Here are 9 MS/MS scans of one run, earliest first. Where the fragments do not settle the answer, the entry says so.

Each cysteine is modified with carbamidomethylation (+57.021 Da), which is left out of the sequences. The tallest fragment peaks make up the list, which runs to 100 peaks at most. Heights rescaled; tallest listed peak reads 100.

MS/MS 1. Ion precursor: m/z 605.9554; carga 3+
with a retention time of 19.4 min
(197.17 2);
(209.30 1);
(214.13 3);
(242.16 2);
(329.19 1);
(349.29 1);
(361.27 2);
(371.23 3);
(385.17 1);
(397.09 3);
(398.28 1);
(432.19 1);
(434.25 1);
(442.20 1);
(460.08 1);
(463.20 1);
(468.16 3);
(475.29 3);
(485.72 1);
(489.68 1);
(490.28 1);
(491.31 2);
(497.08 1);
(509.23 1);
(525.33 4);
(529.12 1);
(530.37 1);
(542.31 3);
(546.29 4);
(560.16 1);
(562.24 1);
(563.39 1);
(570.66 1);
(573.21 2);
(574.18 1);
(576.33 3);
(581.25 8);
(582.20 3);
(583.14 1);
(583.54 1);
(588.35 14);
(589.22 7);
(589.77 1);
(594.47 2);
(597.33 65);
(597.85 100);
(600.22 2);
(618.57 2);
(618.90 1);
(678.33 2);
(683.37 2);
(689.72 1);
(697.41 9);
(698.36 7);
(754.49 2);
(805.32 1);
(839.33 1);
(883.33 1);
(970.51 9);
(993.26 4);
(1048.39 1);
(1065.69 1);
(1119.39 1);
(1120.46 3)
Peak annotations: none made
Top candidate: no peptide assigned

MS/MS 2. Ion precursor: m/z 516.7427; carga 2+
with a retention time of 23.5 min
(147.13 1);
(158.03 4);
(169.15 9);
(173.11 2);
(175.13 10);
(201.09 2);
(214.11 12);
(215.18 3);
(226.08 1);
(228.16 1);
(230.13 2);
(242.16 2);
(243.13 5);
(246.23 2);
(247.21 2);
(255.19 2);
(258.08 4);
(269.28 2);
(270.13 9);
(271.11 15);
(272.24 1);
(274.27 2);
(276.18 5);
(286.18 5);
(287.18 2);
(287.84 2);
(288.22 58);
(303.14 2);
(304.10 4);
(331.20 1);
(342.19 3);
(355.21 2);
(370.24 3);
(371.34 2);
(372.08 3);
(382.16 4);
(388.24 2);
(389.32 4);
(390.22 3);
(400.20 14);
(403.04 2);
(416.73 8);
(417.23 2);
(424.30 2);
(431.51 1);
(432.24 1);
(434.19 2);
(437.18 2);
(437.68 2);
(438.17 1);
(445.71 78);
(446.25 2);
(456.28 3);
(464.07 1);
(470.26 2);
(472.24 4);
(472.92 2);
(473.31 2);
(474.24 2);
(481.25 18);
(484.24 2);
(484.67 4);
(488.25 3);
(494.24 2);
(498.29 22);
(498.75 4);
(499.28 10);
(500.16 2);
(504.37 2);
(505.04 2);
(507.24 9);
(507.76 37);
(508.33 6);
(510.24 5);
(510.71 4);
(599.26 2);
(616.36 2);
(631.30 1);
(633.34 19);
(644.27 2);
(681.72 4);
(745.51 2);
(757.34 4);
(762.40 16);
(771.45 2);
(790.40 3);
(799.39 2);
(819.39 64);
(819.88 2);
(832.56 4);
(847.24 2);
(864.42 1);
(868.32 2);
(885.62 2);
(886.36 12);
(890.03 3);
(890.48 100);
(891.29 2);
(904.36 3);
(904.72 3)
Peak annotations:
- y2, 276.18
- y3, 389.32
- y5, 633.34
- y6, 762.40
- y7, 819.39
- y8, 890.48
- y8++, 445.71
- y9++, 481.25
- b3, 214.11
- b4, 271.11
- b5, 400.20
- b8, 757.34
- b9, 886.36
- b5-H2O, 382.16
- b9-H2O, 868.32
- a4, 243.13
- p-H2O++, 507.76
- y8 M+1, 891.29
Top candidate: AAAGEDELEK, probability 99%

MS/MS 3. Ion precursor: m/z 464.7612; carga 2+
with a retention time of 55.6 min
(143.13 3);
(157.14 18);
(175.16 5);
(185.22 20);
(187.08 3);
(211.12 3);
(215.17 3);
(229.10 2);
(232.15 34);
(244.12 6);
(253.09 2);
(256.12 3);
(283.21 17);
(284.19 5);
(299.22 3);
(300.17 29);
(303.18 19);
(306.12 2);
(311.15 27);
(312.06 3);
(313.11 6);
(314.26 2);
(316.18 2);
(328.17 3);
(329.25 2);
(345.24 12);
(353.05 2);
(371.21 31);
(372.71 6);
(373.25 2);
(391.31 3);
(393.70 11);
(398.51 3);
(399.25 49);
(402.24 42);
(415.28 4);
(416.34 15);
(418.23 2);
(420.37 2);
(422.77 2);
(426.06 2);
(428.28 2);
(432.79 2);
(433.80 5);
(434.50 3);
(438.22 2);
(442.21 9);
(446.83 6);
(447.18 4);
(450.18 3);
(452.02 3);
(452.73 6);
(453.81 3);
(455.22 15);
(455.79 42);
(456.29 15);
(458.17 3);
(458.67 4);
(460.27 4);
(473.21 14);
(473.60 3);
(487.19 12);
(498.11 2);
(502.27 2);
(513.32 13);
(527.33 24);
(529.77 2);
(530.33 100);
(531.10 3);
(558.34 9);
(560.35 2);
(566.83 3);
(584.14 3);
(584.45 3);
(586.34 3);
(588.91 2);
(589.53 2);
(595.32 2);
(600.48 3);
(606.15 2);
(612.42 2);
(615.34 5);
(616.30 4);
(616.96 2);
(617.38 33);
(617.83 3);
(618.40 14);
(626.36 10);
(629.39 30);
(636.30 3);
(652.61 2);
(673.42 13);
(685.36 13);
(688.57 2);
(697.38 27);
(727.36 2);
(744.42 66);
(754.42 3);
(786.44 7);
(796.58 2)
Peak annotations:
- y1, 175.16
- y2, 232.15
- y3, 303.18
- y4, 416.34
- y5, 487.19
- y6, 558.34
- y7, 673.42
- y8, 786.44
- y8++, 393.70
- b2, 143.13
- b3, 256.12
- b4, 371.21
- b5, 442.21
- b6, 513.32
- b7, 626.36
- b8, 697.38
- b9, 754.42
- y1-H2O, 157.14
- y2-NH3, 215.17
- y4-NH3, 399.25
- p-H2O++, 455.79
Top candidate: AALDAALAGR, probability 98%

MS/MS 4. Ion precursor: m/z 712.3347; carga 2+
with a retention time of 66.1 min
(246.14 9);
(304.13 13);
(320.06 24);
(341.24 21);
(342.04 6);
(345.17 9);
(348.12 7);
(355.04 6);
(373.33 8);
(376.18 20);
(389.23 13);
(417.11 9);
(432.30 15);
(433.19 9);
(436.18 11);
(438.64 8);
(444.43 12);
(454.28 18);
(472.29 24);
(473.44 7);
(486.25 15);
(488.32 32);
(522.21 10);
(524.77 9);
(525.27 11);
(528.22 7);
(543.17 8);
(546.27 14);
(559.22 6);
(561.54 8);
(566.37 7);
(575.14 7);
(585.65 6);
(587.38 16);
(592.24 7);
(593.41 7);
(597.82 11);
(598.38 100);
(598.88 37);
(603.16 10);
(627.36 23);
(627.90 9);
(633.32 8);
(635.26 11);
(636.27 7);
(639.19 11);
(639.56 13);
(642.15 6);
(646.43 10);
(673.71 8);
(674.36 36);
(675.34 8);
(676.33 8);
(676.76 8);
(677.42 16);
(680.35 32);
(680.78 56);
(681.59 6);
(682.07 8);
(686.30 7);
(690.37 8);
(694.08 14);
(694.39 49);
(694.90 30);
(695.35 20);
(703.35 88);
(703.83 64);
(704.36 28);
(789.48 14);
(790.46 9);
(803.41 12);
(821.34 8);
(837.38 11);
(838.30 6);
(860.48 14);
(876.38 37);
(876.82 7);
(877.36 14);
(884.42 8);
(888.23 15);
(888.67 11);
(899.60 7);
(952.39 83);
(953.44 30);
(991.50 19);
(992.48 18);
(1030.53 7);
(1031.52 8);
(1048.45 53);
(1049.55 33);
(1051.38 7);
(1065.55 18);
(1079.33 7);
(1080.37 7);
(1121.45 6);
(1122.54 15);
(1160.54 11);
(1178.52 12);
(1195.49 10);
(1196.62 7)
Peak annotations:
- y2, 246.14
- y3, 345.17
- y4, 432.30
- y5, 546.27
- y6, 677.42
- y7, 837.38
- y8, 952.39
- y9, 1065.55
- y11++, 627.36
- b5, 472.29
- b6, 587.38
- b10, 1079.33
- b11, 1178.52
- y5-H2O, 528.22
- b4-H2O, 341.24
- b5-H2O, 454.28
- b8-H2O, 860.48
- b11-H2O, 1160.54
- p-H2O++, 703.35
- b5 M+1, 473.44
- y7 M+1, 838.30
- y8 M+1, 953.44
Top candidate: GISTIDCMNSVAR, probability 99%

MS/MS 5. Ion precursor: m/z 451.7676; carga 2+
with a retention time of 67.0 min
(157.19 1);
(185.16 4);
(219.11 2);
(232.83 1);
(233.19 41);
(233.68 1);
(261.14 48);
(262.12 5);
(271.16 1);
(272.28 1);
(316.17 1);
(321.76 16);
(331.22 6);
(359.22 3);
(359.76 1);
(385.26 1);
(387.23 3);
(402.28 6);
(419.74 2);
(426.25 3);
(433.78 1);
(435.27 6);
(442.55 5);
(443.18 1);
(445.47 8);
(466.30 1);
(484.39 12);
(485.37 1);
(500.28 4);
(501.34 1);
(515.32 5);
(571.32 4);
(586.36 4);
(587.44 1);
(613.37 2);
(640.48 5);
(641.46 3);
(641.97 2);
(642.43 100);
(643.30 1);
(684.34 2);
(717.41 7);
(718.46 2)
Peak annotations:
- y3, 331.22
- y4, 402.28
- y5, 515.32
- y6, 586.36
- y7, 717.41
- b2, 185.16
- b4, 387.23
- b5, 500.28
- b6, 571.32
- b5 M+1, 501.34
- y6 M+1, 587.44
- y7 M+1, 718.46
Top candidate: LAMALAGVR as its M+1 isotope, probability 85%; alternatively other, probability 15%

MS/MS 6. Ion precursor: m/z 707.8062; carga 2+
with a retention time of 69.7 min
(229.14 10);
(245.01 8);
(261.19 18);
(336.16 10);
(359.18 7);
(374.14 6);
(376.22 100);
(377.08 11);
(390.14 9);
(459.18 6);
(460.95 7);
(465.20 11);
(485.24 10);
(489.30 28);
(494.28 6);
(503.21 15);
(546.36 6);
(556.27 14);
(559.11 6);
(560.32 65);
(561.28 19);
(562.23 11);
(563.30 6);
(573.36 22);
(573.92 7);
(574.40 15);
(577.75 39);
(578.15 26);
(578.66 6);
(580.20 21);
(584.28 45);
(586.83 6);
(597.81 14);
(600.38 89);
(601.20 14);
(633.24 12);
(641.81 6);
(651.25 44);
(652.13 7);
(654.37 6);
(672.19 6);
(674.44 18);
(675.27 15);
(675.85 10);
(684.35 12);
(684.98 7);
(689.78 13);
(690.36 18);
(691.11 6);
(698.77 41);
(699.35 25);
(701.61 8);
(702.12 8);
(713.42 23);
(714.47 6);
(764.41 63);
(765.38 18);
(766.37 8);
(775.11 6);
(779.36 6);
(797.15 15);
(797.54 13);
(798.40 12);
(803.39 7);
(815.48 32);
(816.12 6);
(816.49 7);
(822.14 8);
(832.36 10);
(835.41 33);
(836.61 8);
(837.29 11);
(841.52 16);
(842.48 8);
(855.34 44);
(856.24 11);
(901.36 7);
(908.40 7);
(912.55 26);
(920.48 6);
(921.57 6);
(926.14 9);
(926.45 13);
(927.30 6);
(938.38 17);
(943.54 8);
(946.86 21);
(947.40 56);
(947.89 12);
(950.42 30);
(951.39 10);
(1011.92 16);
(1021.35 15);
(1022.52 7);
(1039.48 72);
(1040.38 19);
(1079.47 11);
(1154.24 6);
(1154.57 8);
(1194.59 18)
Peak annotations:
- y3, 261.19
- y4, 376.22
- y5, 489.30
- y6, 560.32
- y8, 764.41
- y9, 835.41
- y10, 950.42
- y11, 1079.47
- y12, 1194.59
- y12++, 597.81
- b3, 336.16
- b4, 465.20
- b5, 580.20
- b6, 651.25
- b8, 855.34
- b9, 926.45
- b10, 1039.48
- b11, 1154.57
- y4-NH3, 359.18
- b6-H2O, 633.24
- b8-H2O, 837.29
- b9-H2O, 908.40
- y7-NH3 or b7-H2O, 690.36
- p-H2O++, 698.77
- y4 M+1, 377.08
- y6 M+1, 561.28
- b6 M+1, 652.13
- y8 M+1, 765.38
- b8 M+1, 856.24
- b9 M+1, 927.30
- y10 M+1, 951.39
- b10 M+1, 1040.38
Top candidate: GYDEDAGFAIN(deam)GGK, probability 99%

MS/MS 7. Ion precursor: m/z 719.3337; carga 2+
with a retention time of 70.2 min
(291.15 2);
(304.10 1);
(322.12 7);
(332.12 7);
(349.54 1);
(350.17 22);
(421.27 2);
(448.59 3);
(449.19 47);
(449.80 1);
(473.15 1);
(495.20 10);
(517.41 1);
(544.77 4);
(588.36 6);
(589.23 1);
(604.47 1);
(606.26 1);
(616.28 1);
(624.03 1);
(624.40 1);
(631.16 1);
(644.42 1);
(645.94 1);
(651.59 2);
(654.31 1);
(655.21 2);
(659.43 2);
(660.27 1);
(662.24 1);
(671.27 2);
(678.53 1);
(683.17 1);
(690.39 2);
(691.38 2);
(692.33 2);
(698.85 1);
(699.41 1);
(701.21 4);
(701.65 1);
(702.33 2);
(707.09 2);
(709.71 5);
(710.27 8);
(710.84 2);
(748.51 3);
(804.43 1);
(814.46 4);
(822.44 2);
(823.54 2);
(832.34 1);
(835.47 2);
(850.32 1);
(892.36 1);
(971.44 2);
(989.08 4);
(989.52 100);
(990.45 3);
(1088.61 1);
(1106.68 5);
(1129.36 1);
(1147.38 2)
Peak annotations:
- y3, 291.15
- y6, 588.36
- y7, 748.51
- y10, 989.52
- y10++, 495.20
- y11++, 544.77
- b3, 350.17
- b4, 449.19
- b7, 690.39
- y10-H2O, 971.44
- b3-H2O, 332.12
- a3, 322.12
- p-H2O++, 710.27
- y6 M+1, 589.23
- y10 M+1, 990.45
Top candidate: (fo)-GTYVPGSCPSIGSK, probability 90%

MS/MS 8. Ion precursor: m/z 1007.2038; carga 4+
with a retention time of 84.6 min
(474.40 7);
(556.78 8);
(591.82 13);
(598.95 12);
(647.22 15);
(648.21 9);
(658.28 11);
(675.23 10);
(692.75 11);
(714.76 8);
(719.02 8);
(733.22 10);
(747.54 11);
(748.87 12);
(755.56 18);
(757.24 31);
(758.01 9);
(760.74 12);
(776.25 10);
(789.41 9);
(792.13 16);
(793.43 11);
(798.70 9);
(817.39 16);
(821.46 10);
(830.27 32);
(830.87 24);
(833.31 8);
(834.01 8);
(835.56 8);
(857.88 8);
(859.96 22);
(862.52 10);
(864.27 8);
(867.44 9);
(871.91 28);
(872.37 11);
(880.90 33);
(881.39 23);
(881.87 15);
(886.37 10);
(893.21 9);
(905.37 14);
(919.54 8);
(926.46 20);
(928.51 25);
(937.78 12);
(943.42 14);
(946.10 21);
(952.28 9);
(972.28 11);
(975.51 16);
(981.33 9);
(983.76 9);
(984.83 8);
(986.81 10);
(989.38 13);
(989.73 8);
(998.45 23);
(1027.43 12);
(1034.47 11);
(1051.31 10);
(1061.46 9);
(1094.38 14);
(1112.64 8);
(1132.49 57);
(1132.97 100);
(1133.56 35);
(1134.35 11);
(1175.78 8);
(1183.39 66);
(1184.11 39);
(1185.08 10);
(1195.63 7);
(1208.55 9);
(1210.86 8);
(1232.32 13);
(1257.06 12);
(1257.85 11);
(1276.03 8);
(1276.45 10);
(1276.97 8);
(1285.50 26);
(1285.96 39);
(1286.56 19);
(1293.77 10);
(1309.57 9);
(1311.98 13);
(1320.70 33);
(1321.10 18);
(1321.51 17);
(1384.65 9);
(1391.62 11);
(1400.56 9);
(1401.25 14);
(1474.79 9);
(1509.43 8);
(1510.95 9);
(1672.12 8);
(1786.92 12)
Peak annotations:
- y20++, 1132.97
- y21++, 1183.39
- y23++, 1285.50
- y24++, 1320.70
- y25++, 1400.56
- y27++, 1510.95
- b8, 733.22
- b10, 905.37
- b12, 1061.46
- b14, 1384.65
- b16++, 757.24
- b17++, 830.27
- b20++, 986.81
- y23-H2O++, 1276.03
- y7 or y20+++, 755.56
- y24+++ or b18++, 880.90
Top candidate: LPGGGIHTTAVGYCAGFTPNPTYEECCSGLTGHTEGVR as its M+2 isotope, probability 70%; alternatively LPGGGIHTTAVGYCAGFTPN(deam)PTYEECCSGLTGHTEGVR as its M+1 isotope, probability 15%
The extra dalton could be deamidation or an isotope peak.

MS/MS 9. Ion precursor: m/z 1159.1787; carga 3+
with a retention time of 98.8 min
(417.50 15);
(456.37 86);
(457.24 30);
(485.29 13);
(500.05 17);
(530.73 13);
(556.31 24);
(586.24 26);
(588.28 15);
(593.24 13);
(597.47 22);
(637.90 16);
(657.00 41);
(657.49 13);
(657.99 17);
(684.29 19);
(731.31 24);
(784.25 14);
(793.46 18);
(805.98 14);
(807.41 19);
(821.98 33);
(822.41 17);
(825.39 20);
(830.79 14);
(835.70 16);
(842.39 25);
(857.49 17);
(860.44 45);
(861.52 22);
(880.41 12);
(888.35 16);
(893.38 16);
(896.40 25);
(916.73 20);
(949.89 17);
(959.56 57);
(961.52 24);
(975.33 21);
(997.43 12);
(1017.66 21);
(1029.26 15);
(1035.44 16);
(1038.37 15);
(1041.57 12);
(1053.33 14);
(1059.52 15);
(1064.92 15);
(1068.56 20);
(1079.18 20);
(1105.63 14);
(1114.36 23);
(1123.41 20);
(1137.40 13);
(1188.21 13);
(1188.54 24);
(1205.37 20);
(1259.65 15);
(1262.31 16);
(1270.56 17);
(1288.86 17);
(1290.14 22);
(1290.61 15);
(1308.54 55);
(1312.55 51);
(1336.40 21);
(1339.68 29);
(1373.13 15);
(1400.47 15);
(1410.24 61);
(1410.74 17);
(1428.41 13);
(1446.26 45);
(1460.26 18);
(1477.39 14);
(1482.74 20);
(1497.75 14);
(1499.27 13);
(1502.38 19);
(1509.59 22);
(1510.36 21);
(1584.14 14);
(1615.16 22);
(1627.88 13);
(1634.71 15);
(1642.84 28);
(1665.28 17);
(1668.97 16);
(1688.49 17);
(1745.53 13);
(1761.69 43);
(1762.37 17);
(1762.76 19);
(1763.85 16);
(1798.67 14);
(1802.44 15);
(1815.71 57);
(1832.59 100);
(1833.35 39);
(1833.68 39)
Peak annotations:
- y4, 456.37
- y6, 731.31
- y7, 860.44
- y8, 959.56
- y14, 1642.84
- y14++, 821.98
- y15++, 857.49
- y22++, 1262.31
- y23++, 1290.61
- y26++, 1410.24
- b5, 586.24
- b8, 825.39
- b9, 896.40
- b11, 1068.56
- b13, 1312.55
- b13++, 657.00
- b25++, 1308.54
- b26++, 1373.13
- b18-H2O, 1815.71
- y7 M+1, 861.52
Top candidate: EEPTEAPAAGDEDDN(deam)GYAPEEEAQVEFQPLVK, probability 45%; alternatively EEPTEAPAAGDEDDNGYAPEEEAQVEFQPLVK as its M+1 isotope, probability 40%
The extra dalton could be deamidation or an isotope peak.

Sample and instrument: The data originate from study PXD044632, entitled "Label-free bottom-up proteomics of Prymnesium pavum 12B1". Sample origin: Prymnesium parvum. Sample details: strain: 12B1; material: lyophilized cell pellet; extract: tryptic peptides (urea/SDS lysate). enzyme=trypsin. Recorded with CID fragmentation (instrument: Orbitrap Fusion). Low-resolution MS/MS; allow 0.5 m/z on fragment masses.